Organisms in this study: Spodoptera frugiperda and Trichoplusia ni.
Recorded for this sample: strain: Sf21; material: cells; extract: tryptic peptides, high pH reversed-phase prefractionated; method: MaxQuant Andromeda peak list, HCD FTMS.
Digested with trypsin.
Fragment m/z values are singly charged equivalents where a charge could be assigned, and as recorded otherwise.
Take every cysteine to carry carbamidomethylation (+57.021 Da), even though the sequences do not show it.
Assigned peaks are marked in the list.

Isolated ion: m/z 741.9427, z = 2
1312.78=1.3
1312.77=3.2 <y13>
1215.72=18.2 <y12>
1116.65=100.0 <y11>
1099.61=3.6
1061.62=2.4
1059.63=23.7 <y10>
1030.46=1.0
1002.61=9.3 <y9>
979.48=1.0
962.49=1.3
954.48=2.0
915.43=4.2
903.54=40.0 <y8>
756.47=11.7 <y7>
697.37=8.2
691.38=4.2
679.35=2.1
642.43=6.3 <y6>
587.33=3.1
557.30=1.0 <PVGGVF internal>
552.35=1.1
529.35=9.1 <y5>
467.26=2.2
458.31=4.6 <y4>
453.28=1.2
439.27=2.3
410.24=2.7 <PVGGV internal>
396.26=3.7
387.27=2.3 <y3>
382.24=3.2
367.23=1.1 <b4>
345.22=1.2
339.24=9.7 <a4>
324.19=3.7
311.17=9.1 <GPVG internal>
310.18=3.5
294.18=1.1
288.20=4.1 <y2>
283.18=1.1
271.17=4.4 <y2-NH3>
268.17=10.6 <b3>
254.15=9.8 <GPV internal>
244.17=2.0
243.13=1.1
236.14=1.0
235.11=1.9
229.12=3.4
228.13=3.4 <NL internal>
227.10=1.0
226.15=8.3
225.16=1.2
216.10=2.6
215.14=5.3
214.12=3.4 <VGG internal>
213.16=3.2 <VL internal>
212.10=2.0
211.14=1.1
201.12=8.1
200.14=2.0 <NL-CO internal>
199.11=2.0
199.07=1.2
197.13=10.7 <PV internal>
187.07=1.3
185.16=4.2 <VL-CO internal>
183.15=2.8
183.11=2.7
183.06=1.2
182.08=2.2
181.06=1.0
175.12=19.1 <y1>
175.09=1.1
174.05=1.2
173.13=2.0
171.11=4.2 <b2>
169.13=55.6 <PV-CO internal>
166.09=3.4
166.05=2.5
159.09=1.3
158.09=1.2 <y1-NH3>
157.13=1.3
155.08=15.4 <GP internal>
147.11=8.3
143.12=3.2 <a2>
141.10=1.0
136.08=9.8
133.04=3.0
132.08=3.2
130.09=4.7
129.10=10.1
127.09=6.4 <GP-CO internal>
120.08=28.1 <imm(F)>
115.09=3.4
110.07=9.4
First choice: LGPVGGVFNLAAVLR
Confidence: 0.99
Mods: none; Monoisotopic mass: 1481.8718 Da; Precursor mass error: -0.7 ppm; Intensity explained: 71%; Bonds covered: 13 of 14; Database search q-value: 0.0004; Precursor neutral mass: 1481.871 Da; Residues the ladder does not order: L1-G2